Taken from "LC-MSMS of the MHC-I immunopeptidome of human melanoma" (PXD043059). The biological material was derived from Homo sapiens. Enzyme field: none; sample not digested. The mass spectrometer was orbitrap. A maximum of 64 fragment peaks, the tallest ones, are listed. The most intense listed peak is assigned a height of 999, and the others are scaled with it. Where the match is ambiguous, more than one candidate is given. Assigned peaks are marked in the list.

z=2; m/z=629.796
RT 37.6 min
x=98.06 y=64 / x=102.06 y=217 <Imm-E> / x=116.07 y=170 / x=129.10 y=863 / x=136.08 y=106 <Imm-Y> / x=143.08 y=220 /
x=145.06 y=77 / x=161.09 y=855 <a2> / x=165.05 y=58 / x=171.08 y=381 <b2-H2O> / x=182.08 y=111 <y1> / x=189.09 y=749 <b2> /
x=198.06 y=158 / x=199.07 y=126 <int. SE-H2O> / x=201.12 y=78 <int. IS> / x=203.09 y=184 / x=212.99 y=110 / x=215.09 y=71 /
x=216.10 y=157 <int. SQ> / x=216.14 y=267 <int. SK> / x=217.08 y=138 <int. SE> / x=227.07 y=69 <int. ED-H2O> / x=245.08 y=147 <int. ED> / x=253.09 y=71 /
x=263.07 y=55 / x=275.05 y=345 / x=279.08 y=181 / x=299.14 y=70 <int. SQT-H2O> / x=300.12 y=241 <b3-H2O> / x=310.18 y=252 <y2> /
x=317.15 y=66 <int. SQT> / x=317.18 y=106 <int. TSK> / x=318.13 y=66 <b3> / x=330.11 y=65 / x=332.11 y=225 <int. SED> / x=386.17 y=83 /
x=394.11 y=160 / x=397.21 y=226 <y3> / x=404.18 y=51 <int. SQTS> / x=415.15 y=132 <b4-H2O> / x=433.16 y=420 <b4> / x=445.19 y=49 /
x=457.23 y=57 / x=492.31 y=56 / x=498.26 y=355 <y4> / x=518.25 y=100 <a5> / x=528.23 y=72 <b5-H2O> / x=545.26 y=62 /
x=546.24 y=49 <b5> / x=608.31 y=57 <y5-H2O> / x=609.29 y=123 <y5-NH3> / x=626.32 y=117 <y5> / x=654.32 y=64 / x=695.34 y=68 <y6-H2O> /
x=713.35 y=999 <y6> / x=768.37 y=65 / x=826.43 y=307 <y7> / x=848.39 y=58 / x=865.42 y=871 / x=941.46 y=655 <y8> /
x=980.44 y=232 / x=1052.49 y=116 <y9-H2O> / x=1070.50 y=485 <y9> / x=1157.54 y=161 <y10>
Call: TSEDISQTSKY
Match probability: 0.99
Mods: none
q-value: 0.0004
From protein: Actin-binding LIM protein 3 (ABLIM3, O94929)
Precursor neutral mass: 1257.577 Da
Residues the ladder does not order: none